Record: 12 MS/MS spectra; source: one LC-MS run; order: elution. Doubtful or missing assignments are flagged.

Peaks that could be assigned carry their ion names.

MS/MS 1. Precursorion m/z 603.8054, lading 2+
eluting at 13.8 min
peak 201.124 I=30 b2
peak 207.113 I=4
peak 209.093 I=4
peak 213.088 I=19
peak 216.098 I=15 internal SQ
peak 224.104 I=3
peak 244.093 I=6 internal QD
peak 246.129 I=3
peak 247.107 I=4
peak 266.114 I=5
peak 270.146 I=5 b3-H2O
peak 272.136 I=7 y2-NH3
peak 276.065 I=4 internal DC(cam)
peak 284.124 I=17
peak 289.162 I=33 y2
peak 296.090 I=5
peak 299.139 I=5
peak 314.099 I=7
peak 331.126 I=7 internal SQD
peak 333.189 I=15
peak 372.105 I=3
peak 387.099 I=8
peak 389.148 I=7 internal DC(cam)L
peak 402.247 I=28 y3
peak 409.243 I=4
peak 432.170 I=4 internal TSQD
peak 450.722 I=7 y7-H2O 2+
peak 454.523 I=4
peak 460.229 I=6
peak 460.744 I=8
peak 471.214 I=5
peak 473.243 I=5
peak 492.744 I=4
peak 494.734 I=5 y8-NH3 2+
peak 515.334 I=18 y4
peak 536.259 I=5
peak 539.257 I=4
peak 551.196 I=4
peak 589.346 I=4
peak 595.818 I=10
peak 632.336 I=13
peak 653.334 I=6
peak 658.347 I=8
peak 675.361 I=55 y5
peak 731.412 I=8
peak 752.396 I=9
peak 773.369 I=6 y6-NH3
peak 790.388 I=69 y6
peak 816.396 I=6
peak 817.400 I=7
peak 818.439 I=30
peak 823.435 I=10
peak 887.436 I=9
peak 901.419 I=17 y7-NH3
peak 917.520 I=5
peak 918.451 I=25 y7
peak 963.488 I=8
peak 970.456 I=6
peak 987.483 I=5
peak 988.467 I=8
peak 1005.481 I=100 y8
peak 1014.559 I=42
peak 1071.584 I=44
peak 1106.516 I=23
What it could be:
  VTSQDC(cam)LINR isolated at M+1, 99%

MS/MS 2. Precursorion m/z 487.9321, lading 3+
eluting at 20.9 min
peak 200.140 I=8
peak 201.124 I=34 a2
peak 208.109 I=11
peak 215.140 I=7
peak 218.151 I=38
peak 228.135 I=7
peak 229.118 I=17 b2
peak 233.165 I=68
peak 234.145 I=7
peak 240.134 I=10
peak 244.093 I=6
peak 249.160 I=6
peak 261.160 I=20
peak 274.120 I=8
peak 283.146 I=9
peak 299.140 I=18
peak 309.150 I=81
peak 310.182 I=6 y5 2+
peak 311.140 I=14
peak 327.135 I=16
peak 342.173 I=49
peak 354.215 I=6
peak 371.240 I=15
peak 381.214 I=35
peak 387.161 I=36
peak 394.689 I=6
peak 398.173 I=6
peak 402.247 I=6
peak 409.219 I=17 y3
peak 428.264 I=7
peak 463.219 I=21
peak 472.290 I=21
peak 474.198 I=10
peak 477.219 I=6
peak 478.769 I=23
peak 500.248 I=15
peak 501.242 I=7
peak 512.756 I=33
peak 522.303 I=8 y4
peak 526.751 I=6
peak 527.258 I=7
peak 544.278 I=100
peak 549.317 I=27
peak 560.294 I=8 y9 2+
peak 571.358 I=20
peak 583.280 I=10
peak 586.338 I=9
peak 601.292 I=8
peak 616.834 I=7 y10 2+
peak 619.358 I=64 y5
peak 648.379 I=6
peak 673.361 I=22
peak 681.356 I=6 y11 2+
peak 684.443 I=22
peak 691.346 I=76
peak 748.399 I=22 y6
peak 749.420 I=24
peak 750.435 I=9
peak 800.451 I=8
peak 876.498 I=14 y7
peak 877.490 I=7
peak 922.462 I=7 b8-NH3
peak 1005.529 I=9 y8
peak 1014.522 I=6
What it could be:
  VELNEKEPLYAR isolated at M+1, 99%

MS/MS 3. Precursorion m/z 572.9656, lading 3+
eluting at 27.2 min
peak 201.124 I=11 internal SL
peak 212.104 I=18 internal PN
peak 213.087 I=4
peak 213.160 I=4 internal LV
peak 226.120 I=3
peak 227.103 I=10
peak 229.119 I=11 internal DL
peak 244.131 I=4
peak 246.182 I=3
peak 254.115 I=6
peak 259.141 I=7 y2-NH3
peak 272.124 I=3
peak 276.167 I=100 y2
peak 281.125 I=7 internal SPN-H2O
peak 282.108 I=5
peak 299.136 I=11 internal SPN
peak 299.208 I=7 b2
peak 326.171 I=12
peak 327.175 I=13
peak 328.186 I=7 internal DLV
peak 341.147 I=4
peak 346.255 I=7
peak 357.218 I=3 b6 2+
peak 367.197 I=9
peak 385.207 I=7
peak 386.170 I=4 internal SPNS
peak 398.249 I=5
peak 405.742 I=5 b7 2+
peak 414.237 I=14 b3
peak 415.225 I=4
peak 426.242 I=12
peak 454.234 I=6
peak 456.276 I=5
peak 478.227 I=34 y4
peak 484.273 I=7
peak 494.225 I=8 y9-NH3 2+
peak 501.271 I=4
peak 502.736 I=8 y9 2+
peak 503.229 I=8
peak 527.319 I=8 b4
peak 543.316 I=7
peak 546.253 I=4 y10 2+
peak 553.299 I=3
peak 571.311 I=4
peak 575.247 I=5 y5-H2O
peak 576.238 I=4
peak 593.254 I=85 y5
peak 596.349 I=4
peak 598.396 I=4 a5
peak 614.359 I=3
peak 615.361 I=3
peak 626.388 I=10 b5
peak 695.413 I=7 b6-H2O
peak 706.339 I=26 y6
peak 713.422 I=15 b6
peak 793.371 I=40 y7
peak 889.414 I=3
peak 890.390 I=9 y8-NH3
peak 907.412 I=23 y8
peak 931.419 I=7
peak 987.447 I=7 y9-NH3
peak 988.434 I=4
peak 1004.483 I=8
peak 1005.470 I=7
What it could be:
  IK(cam)DLVSPNSLDSDTR, 40%
  (cam)-IKDLVSPNSLDSDTR, 30%
Localization is not certain.

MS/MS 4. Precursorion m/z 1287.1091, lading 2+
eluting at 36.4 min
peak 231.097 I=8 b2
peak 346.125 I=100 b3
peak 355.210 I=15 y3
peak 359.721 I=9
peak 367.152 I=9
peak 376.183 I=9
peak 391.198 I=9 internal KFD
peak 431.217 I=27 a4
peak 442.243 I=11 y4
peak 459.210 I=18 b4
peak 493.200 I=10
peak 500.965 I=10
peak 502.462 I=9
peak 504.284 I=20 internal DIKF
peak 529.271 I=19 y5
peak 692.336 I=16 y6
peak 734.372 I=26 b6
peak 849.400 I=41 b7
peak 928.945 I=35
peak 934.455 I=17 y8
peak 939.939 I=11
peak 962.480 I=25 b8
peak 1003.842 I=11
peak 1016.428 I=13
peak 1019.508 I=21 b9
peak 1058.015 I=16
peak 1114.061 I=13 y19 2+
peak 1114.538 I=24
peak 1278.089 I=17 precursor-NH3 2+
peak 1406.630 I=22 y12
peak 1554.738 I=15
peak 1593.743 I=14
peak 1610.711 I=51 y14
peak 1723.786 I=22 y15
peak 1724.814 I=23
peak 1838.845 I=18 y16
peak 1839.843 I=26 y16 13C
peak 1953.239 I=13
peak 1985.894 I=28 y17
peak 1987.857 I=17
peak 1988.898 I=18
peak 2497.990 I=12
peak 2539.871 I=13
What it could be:
  TEDIKFDIGFTQNENQYSSHAK isolated at M+1, 99%

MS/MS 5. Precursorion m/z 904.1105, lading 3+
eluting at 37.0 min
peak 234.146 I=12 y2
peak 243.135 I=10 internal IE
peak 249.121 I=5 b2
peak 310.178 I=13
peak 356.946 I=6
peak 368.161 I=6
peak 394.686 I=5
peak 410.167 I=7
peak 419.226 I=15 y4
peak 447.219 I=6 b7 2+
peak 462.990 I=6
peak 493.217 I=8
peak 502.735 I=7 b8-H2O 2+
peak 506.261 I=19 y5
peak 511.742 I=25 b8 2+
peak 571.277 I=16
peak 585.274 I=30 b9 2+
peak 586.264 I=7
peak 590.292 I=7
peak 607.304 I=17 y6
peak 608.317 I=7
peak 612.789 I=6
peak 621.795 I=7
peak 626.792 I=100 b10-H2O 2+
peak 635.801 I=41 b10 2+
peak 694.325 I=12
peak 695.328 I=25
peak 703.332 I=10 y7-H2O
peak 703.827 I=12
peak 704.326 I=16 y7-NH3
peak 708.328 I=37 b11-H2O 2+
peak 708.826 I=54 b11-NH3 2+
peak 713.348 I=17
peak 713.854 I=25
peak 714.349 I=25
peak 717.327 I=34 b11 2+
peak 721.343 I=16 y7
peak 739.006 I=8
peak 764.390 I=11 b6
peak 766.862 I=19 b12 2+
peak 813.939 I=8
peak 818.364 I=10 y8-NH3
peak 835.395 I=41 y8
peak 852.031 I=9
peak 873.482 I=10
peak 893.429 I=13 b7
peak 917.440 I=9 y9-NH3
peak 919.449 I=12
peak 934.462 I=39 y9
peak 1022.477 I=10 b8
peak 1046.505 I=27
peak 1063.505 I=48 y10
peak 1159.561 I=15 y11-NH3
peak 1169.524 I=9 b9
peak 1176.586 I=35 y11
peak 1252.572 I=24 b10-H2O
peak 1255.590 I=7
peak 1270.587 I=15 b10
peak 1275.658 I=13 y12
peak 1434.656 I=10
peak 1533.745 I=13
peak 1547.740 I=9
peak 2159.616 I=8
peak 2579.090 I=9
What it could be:
  FTHLQHEEFTYVIEVNNTSGQSK isolated at M+2, 99%

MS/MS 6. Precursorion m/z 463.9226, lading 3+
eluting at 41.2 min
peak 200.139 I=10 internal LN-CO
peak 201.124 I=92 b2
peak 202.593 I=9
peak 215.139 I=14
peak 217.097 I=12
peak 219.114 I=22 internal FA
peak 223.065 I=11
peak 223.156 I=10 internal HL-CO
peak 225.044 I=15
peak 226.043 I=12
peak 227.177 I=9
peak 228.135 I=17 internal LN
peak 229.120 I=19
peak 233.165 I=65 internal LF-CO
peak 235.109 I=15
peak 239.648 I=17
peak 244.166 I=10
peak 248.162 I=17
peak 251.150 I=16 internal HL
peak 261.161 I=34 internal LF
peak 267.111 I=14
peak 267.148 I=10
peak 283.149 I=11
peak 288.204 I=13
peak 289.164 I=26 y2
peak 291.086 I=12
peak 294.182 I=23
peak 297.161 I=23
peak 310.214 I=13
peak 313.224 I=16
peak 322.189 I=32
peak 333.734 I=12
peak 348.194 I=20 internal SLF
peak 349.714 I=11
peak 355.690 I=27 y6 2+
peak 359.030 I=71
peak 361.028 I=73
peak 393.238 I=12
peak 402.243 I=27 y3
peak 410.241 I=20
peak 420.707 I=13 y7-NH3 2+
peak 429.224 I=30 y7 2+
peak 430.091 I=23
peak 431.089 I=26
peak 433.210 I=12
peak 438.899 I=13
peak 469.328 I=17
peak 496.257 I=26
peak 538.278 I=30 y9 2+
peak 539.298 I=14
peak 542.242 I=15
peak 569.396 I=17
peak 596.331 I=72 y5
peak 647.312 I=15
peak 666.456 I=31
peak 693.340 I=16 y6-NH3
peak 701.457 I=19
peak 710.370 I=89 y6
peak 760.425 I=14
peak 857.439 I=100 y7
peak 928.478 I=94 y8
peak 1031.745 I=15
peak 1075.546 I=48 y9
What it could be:
  ISLFAFNGHLNR isolated at M+1, 99%

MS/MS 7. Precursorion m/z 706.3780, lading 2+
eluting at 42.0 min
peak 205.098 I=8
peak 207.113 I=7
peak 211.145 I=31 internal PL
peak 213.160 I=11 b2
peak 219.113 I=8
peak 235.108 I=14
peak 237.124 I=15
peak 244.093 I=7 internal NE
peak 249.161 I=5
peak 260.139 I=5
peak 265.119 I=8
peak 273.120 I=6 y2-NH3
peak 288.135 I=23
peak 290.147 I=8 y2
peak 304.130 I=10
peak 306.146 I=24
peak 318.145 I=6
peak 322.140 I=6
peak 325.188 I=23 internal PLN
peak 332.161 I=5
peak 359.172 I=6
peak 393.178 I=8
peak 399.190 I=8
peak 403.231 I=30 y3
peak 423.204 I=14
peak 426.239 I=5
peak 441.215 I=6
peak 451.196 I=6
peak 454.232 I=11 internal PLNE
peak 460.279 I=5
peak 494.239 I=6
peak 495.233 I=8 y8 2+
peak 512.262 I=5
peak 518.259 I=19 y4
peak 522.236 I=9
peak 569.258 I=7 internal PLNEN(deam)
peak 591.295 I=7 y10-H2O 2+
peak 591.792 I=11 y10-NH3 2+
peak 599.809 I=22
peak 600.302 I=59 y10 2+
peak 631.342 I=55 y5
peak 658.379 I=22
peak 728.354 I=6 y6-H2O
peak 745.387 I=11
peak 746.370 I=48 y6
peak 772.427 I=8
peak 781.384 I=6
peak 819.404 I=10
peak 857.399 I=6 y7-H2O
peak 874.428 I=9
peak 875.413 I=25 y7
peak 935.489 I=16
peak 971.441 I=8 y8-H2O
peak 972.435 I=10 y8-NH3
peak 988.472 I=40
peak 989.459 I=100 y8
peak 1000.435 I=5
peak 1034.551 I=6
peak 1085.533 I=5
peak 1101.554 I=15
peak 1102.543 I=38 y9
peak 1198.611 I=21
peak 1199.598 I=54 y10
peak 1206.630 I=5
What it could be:
  LVPLNEN(deam)LDIDR, 98%

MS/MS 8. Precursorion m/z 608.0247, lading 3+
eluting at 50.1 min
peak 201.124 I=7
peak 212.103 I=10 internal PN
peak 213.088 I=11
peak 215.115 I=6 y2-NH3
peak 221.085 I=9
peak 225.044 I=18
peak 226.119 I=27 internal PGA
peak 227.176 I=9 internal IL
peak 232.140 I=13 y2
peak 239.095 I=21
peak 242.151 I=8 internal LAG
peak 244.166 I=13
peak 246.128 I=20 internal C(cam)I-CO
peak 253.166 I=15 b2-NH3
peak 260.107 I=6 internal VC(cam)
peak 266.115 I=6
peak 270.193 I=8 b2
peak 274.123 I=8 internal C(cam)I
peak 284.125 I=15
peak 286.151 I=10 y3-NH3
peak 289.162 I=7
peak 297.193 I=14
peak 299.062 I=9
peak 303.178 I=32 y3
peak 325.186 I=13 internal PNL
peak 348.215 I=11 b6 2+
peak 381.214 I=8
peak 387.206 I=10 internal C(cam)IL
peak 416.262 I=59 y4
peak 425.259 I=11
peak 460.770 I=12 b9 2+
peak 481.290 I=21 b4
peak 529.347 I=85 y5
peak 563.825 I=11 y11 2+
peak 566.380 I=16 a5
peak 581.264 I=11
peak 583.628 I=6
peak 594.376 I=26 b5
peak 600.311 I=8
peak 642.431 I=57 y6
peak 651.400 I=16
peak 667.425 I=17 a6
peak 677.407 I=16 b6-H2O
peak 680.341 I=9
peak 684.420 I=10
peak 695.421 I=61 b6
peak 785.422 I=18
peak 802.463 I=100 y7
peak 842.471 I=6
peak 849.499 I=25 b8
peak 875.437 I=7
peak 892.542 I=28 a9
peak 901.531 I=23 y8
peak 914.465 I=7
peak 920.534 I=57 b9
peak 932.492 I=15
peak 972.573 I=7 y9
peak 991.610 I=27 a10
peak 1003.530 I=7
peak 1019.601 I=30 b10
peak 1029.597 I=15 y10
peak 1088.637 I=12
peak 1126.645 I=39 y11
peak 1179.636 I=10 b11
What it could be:
  IRPNLTPGAVC(cam)ILLAGR isolated at M+1, 99%

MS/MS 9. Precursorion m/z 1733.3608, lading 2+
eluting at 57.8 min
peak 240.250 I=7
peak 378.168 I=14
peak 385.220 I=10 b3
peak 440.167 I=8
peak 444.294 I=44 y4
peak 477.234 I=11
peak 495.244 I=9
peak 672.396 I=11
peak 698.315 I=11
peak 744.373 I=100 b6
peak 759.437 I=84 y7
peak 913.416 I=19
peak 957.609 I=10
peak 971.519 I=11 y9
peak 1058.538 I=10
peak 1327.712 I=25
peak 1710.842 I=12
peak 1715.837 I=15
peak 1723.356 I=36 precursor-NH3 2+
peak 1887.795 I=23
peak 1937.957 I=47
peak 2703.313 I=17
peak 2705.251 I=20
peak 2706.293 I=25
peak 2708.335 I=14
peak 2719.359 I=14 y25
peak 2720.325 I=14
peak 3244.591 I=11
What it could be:
  IRDMIDQGFYITNTGEHVSINSPDSIDVLGR isolated at M+3, 35%
  IRDMIDQGFYITNTGEHVSIN(deam)SPDSIDVLGR isolated at M+2, 10%
  IRDMIDQGFYITN(deam)TGEHVSINSPDSIDVLGR isolated at M+2, 5%
The 1 Da shift has two readings: isotope or deamidation.

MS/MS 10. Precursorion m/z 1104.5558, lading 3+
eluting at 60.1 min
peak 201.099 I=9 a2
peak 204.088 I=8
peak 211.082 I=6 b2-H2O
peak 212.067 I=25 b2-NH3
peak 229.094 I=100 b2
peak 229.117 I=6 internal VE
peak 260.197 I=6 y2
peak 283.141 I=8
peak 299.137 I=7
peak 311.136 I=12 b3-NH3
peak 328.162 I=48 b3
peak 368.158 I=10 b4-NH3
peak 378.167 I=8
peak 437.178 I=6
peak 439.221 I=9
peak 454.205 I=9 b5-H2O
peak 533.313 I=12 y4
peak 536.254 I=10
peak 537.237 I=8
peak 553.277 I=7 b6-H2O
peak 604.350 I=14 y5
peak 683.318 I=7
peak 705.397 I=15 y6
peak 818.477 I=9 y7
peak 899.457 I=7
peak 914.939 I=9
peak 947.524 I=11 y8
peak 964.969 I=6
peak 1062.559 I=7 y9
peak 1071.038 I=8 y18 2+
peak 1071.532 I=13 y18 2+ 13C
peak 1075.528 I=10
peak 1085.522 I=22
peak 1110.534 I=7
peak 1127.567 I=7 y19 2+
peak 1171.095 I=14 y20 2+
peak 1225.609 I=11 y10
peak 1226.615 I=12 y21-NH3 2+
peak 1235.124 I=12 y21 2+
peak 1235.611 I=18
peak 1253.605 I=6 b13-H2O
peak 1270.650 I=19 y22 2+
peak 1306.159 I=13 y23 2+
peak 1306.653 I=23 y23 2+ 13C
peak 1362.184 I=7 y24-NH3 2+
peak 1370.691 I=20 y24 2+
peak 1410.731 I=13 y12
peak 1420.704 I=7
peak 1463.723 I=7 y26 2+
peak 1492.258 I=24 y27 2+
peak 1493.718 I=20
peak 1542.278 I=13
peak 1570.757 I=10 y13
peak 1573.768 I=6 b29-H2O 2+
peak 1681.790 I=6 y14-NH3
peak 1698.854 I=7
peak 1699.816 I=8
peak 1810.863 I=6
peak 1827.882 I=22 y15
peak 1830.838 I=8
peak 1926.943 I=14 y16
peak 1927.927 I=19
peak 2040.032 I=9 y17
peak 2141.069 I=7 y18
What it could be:
  NNVGSVEAAQSLTLVEQC(cam)GKYDELTAC(cam)IIK isolated at M+1, 99%

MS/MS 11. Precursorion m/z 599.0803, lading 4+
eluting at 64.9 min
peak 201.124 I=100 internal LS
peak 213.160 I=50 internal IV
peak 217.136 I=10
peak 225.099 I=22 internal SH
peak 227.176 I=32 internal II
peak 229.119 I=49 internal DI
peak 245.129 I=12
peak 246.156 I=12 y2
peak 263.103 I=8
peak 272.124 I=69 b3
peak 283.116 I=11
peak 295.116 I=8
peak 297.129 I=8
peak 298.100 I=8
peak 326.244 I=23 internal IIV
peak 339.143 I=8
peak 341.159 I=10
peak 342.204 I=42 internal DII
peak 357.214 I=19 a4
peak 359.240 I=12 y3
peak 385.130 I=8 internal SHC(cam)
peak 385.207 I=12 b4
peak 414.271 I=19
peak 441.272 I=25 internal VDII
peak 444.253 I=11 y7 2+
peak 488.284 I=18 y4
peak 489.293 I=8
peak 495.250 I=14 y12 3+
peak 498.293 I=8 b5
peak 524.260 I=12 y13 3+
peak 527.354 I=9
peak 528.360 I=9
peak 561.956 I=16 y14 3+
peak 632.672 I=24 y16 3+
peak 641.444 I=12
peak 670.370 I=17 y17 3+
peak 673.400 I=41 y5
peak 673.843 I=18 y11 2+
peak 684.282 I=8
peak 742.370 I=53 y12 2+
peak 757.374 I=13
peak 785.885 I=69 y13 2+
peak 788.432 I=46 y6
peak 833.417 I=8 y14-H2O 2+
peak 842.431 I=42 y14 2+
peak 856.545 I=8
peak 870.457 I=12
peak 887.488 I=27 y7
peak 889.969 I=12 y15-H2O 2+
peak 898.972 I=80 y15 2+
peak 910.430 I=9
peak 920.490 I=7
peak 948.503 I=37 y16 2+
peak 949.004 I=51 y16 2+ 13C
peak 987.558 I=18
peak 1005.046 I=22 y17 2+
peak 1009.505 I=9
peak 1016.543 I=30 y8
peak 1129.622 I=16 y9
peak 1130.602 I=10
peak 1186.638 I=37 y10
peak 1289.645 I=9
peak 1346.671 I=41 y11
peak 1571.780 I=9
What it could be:
  GVDIIVLLSHC(cam)GLEVDK(cam)ELAR, 75%

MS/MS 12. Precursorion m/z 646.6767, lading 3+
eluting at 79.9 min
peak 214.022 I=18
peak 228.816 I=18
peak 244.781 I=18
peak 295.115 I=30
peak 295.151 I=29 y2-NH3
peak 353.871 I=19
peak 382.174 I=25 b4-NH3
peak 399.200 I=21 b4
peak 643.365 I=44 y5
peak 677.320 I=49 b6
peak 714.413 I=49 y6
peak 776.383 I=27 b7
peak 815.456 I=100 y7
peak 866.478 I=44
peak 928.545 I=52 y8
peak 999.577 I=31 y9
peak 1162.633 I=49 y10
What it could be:
  (cam)-INGGMFVYALTAAIFHR, 75%

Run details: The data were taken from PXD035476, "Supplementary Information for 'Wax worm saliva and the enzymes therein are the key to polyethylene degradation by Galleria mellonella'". organism=Galleria mellonella. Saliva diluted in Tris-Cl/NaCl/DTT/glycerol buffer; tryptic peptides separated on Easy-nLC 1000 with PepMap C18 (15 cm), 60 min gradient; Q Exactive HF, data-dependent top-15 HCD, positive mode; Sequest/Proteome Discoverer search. Recorded for this sample: material: saliva; time: larva; medium: beeswax. Proteins were digested with trypsin. MS instrument: Q Exactive HF.